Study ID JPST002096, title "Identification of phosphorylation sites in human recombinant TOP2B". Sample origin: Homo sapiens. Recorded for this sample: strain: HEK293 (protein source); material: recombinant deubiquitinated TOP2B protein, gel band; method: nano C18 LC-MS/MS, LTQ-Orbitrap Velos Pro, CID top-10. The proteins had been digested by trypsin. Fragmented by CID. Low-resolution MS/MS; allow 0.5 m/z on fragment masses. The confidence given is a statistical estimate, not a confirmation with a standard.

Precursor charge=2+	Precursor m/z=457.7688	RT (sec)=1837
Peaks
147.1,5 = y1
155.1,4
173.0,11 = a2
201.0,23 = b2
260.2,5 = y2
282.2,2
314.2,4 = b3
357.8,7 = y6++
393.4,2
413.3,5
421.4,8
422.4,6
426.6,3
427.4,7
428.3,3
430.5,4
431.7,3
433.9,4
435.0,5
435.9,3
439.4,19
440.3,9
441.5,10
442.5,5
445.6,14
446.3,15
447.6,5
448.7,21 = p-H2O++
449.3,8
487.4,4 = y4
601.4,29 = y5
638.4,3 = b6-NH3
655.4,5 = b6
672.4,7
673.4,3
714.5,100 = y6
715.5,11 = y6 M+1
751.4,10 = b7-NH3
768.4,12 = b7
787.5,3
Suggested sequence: AEINNIIK [99%]
Mods: none; Formula: C40H71N11O13; Monoisotopic mass: 913.5233 Da; Intensity explained: 61%; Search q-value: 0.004; Observed mass: 913.523 Da; Termini: one end was not made by the enzyme; Order not fixed by the main ion series: A1-E2, N5-I6